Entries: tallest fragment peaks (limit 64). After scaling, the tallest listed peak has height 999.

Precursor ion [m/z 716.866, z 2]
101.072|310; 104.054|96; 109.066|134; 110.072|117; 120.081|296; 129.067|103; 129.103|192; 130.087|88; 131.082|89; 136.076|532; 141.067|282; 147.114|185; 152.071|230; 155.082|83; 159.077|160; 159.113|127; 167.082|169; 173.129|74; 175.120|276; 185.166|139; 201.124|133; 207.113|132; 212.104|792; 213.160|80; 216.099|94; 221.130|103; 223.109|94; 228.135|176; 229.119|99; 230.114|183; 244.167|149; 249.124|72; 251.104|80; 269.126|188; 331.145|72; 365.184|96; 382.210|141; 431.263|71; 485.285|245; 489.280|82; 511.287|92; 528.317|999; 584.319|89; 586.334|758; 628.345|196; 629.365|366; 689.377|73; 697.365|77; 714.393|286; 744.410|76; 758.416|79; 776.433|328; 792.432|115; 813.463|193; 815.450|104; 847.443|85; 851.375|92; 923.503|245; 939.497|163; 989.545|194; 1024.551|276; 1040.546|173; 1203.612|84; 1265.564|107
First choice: no reliable match

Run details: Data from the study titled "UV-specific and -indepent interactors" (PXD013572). Origin (species): Homo sapiens. Protein cleavage by trypsin. The fragmentation method was HCD, and the measurements were made on Q Exactive.